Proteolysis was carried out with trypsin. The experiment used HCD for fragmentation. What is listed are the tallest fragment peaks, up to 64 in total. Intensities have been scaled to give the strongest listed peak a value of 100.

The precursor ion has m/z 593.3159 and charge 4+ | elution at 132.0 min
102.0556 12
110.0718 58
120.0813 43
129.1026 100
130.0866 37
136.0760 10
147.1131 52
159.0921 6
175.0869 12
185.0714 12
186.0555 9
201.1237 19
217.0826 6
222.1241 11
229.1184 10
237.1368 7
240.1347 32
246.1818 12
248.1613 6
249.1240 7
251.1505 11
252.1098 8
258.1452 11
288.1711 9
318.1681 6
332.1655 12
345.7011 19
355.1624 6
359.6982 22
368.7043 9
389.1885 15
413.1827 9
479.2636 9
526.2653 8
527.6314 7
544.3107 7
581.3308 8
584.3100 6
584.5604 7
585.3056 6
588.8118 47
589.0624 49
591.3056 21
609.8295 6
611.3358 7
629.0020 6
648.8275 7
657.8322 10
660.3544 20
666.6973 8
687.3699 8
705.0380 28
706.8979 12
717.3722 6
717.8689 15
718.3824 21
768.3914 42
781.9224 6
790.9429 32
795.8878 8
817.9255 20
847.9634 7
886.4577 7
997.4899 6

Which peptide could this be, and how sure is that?
EKN[Deamidated]LLHVTDTGVGMTREELVK (confidence 99%)

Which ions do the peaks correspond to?
a1+: 102.06
immonium H: 110.07
y1-H2O+: 129.10
y1-NH3+: 130.09
y1+: 147.11
int(VT): 201.12
int(TD): 217.08
int(N[Deamidated]L): 229.12
int(HV): 237.14
b2-H2O+: 240.13
y2+: 246.18
int(LH): 251.15
b2+: 258.15
b3-H2O+: 355.16
b6-H2O++: 359.70
b6++: 368.70
int(VGMT): 389.19
int(N[Deamidated]LLH): 479.26
b5-H2O+: 581.33
b16+++: 585.31
parent-H2O++++: 588.81
parent-NH3++++: 589.06
y16+++: 591.31
y11++: 609.83
y17+++: 629.00
y12++: 660.35
y18+++: 666.70
y19+++: 705.04
y13++: 717.87
y14++: 768.39
y15++: 817.93
y16++: 886.46
b18-H2O++: 997.49

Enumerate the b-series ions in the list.
b2, b6 and b16.

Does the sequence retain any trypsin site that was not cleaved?
2 left uncut: after K2 and R16.

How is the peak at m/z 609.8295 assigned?
m/z 609.8295 corresponds to y11++, i.e. the last 11 residues (GVGMTREELVK), charge 2+.